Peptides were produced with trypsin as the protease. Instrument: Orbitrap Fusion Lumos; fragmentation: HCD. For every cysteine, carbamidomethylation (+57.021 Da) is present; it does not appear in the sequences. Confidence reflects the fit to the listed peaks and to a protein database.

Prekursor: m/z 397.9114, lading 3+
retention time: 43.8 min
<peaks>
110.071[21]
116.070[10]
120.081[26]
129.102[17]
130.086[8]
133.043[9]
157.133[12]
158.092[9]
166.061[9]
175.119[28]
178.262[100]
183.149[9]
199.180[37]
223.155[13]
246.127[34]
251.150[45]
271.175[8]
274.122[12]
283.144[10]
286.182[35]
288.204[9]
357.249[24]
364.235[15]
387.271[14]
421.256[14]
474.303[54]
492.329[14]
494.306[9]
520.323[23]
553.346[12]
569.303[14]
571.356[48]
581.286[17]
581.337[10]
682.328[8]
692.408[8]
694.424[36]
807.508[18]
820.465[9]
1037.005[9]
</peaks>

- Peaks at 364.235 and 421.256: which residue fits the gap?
  The gap amounts to 57.021; the matching residue is glycine (G) at residue mass 57.021.

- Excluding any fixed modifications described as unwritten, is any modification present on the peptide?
  None to report.

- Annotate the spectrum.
  175.119 y(1)
288.204 y(2)
387.271 y(3)
474.303 y(4)
571.356 y(5)
286.182 y(5)++
251.150 b(2)
364.235 b(3)
421.256 b(4)
520.323 b(5)
158.092 y(1)-NH3
271.175 y(2)-NH3
553.346 y(5)-H2O
223.155 a(2)
492.329 a(5)
110.071 H immonium

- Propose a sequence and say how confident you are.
  LHLGVTPSVIR (99%)

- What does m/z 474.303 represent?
  m/z 474.303 corresponds to y(4), i.e. the last 4 residues (SVIR), charge 1+.

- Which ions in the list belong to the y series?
  y1, y2, y3, y4 and y5.

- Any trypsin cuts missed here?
  No site was missed.

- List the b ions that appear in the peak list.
  b2, b3, b4 and b5.